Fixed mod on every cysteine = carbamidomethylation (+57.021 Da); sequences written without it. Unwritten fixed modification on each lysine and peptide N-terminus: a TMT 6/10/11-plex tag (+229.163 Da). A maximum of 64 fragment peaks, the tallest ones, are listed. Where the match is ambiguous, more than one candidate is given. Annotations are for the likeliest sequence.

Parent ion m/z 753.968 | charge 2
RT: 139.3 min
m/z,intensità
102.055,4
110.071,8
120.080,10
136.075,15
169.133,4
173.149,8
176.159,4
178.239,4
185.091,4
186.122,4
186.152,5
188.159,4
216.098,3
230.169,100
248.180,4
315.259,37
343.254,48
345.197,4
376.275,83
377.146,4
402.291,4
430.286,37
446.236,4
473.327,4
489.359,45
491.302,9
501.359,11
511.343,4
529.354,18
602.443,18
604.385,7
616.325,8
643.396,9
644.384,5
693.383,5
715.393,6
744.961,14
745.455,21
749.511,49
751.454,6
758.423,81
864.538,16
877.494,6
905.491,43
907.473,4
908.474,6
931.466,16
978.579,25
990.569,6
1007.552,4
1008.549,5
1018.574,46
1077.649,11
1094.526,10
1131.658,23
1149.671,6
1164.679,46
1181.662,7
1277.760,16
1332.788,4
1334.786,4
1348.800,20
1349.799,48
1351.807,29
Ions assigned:
mz,ion
376.275,y1
489.359,y2
602.443,y3
749.511,y4
864.538,y5
978.579,y6
1077.649,y7
1164.679,y8
343.254,b1
430.286,b2
529.354,b3
643.396,b4
758.423,b5
905.491,b6
1018.574,b7
1131.658,b8
511.343,b3-H2O
315.259,a1
402.291,a2
501.359,a3
877.494,a6
744.961,precursor-H2O++
745.455,precursor-NH3++
377.146,internal-NDF
120.080,imm. F
230.169,tag ion
Call: ISVNDFIIK
Probability correct: 99%
Formula: C65[13C]8H121N13[15N]2O18
Calculated monoisotopic mass: 1505.9223 Da
Explained intensity: 72%
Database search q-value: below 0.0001
Protein: Acetyltransferase component of pyruvate dehydrogenase complex (DLAT, A0ABI7ZC99)
Measured neutral mass: 1505.921 Da
Residues whose order the peaks leave open: none

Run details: This sample is of Felis catus origin. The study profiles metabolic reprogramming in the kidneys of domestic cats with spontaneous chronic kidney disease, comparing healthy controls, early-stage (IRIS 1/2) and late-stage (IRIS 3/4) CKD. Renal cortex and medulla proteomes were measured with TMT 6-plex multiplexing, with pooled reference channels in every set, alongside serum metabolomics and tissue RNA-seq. Conditions of this sample: material: kidney cortex. Protein digestion was performed with trypsin. Measurements were performed with Orbitrap Fusion Lumos as the instrument.